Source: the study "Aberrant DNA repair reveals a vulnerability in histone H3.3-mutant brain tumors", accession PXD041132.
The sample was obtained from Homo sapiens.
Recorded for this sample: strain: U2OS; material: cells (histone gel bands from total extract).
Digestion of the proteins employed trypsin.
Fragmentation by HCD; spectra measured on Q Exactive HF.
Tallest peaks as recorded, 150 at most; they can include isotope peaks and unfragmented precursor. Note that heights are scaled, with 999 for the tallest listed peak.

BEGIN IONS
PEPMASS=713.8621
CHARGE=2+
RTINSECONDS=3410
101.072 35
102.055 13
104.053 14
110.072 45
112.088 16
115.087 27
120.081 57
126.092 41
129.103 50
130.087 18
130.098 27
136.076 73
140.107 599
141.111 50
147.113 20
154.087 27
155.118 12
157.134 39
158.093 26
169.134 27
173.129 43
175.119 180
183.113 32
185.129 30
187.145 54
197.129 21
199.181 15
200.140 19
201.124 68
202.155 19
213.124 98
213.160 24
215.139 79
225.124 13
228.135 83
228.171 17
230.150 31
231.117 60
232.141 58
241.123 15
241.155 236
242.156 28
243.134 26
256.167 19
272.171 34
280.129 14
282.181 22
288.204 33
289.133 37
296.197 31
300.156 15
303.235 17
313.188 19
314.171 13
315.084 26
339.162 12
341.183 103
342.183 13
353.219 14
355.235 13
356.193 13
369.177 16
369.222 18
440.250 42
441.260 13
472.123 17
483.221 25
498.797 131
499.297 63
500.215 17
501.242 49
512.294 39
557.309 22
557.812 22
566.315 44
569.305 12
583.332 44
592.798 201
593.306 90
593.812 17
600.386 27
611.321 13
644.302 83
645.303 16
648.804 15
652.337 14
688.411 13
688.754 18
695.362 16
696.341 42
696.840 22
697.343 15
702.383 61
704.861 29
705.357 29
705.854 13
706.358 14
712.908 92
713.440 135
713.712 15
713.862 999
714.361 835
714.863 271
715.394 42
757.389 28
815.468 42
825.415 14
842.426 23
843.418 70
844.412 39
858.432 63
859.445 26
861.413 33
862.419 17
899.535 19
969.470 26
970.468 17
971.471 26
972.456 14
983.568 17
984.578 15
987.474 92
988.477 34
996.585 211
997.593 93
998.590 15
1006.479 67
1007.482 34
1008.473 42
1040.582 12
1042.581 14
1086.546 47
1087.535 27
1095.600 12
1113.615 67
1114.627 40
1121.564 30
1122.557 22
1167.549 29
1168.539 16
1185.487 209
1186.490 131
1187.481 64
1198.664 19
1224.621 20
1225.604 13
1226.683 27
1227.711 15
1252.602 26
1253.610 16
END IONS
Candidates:
1. LEGREFEFLMR, almost certain
Modified residues: none | Monoisotopic mass: 1425.7075 Da | Share of listed intensity explained: 37% | Bond coverage: 9 of 10 | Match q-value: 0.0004 | Measured neutral mass: 1425.710 Da
Interpreted peaks:
y1	175.119
y4	566.315
y5	695.362
y6	842.426
y7	971.471
y9++	592.798
b2	243.134
b3	300.156
b7	861.413
b8	1008.473
b9	1121.564
b10	1252.602
y1-NH3	158.093
y2-NH3	289.133
y10-NH3++	648.804
b2-H2O	225.124
a2	215.139
precursor-H2O++	704.861
precursor++	713.862
E immonium	102.055
M immonium	104.053
R-NH3 immonium	112.088
F immonium	120.081
precursor-H2O++ isotope	705.357
precursor-H2O++ 2nd isotope	705.854
precursor-H2O++ 3rd isotope	706.358
precursor++ isotope	714.361
precursor++ 2nd isotope	714.863
b7 isotope	862.419
b10 isotope	1253.610